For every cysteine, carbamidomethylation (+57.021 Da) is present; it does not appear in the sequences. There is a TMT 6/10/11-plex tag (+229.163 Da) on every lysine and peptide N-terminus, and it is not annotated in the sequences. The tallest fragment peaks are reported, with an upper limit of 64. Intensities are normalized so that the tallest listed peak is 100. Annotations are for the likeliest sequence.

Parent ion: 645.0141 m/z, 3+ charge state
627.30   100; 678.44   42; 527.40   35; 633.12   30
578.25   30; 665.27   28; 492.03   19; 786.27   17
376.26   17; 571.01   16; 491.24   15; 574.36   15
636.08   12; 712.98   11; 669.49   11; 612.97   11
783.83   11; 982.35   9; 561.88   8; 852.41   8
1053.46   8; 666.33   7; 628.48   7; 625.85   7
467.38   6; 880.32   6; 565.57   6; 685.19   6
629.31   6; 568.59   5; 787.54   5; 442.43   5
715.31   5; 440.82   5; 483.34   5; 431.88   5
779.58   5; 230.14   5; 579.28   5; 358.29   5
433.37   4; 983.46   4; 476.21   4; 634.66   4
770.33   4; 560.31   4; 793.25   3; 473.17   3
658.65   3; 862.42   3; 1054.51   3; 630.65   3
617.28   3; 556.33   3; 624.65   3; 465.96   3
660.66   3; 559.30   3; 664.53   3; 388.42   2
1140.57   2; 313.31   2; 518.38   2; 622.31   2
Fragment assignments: 376.26 is y(1), 491.24 is y(2), 578.25 is y(3), 665.27 is y(4), 793.25 is y(5), 880.32 is y(6), 476.21 is y(7)(2+), 574.36 is y(9)(2+), 624.65 is y(10)(2+), 556.33 is b(3), 685.19 is b(4), 786.27 is b(5), 982.35 is b(7), 492.03 is b(7)(2+), 1053.46 is b(8), 527.40 is b(8)(2+), 1140.57 is b(9), 571.01 is b(9)(2+), 678.44 is b(11)(2+), 473.17 is y(2)-H2O, 560.31 is y(3)-H2O, 862.42 is y(6)-H2O, 561.88 is b(9)-H2O(2+), 669.49 is b(11)-H2O(2+), 712.98 is b(12)-H2O(2+), 770.33 is b(13)-H2O(2+), 579.28 is y(3)+i, 666.33 is y(4)+i, 983.46 is b(7)+i, 1054.51 is b(8)+i
Best match: QPTETPVASQSSDK
Match confidence: 0.99
Other contenders: none in contention
Mods: only the fixed ones; Molecular formula: C76[13C]8H139N19[15N]2O30; Error: -0.1 ppm; Explained intensity: 54%; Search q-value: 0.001; Organism: Homo sapiens; Measured neutral mass: 1932.020 Da; Stretches of unproven order: Q1-T3, P6-V7

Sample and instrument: The material is from Homo sapiens. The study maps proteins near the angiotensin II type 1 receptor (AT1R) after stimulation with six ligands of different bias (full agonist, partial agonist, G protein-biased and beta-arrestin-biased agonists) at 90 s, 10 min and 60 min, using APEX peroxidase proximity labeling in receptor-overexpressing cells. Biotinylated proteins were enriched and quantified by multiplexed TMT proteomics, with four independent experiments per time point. Sample conditions: material: cells (streptavidin-enriched proximity-labeled proteins); genotype: doxycycline-inducible AT1R-APEX overexpression; extract: biotin-streptavidin enrichment; method: TMT multiplexed labeling, Orbitrap. The peptides result from digestion with trypsin. Fragmentation used: CID. Fragment tolerance: 0.5 m/z.